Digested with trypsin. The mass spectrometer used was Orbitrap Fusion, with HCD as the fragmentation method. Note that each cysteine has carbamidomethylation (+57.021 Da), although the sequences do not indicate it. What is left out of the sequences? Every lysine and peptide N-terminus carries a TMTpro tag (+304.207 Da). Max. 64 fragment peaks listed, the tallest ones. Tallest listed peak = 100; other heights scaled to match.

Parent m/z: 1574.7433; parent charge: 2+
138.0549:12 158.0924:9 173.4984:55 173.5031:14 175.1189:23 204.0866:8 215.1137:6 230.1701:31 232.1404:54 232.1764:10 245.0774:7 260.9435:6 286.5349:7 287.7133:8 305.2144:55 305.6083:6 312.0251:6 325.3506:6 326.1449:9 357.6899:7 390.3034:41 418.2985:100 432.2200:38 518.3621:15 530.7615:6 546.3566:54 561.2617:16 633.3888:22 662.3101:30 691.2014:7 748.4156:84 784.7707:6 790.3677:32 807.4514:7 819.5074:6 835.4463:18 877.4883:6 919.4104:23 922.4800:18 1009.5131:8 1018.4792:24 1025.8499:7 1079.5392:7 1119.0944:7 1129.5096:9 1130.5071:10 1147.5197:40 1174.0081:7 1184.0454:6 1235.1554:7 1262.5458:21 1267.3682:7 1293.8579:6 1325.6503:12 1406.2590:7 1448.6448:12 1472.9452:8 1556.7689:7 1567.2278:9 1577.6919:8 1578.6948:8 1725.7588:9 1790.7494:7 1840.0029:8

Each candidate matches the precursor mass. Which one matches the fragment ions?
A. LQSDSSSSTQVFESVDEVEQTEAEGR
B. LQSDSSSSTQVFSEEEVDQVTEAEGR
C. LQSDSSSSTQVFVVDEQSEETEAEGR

Answer: A
The b and y ion matches total 20 for A, 14 for B and 14 for C.

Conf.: 99%
Matched peaks: 158.09 y(1)-NH3+; 175.12 y(1)+; 215.11 y(2)-NH3+; 232.14 y(2)+; 245.08 int DE; 305.21 whole tag; 390.30 a(1)+; 418.30 b(1)+; 432.22 y(4)+; 518.36 a(2)+; 546.36 b(2)+; 561.26 y(5)+; 633.39 b(3)+; 662.31 y(6)+; 748.42 b(4)+; 790.37 y(7)+; 807.45 a(5)+; 835.45 b(5)+; 919.41 y(8)+; 922.48 b(6)+; 1009.51 b(7)+; 1018.48 y(9)+; 1129.51 y(10)-H2O+; 1130.51 y(10)-H2O+ 13C; 1147.52 y(10)+; 1262.55 y(11)+; 1325.65 b(10)+; 1448.64 y(13)+; 1577.69 y(14)+; 1578.69 y(14)+ 13C